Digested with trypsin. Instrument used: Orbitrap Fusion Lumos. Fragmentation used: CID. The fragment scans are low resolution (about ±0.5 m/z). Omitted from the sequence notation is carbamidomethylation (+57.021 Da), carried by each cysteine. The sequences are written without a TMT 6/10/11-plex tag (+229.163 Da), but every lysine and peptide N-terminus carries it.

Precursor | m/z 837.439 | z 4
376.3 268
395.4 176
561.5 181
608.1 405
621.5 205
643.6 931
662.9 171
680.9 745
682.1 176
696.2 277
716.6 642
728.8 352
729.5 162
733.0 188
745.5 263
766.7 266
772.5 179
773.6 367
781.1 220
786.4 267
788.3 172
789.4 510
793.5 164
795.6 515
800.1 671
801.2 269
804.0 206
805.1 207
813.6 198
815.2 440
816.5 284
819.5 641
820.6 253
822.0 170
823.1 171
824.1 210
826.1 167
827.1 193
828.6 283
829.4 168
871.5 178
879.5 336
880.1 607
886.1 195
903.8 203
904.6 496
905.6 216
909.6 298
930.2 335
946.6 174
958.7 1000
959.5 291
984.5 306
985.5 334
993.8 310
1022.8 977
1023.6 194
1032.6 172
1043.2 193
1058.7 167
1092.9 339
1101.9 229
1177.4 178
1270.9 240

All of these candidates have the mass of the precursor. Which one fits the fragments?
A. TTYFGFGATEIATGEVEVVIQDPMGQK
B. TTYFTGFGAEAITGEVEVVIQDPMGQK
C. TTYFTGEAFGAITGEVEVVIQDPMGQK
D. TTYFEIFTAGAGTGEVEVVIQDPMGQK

D

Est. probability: 0.99
Ions assigned: 376.3 is y1 | 395.4 is y5++ | 561.5 is y3 | 772.5 is y5-NH3 | 786.4 is y12++ or b13-H2O++ | 789.4 is y5 | 795.6 is b13++ | 815.2 is b14-H2O++ | 824.1 is b14++ | 871.5 is b5 | 879.5 is y14++ | 904.6 is y6 | 905.6 is y6 isotope | 930.2 is y15++ | 958.7 is y16++ | 984.5 is b6 | 993.8 is y17++ or b17-H2O++ | 1022.8 is y18++ | 1032.6 is y7 | 1043.2 is b18-H2O++ | 1101.9 is b19++ | 1270.9 is b22-H2O++